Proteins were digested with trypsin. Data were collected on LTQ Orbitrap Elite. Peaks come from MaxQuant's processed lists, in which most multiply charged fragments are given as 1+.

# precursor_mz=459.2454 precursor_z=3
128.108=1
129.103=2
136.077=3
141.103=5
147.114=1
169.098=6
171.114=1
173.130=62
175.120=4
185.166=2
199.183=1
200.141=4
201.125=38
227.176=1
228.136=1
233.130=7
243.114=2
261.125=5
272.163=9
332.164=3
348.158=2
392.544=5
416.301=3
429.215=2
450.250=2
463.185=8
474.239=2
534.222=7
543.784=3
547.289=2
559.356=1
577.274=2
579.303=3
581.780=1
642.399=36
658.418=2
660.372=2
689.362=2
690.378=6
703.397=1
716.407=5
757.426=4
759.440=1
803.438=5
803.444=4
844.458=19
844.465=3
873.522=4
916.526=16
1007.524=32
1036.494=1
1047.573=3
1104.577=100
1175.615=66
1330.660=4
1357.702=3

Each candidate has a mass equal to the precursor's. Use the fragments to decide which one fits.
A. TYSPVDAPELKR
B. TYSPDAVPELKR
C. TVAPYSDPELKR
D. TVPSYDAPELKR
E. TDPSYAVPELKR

Answer: C

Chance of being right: 0.99
Fragment ions:
mz,ion
175.12,y1
416.30,y3
642.40,y5
757.43,y6
844.46,y7
1007.52,y8
1104.58,y9
1175.62,y10
392.54,y10+++
201.13,b2
272.16,b3
200.14,y3-NH3++
543.78,y9-H2O++
579.30,y10-H2O++
173.13,a2
141.10,internal AP-CO
169.10,internal AP
171.11,internal VA
233.13,internal PY-CO
261.13,internal PY
332.16,internal APY
348.16,internal PYS
463.19,internal PYSD
136.08,Imm-Y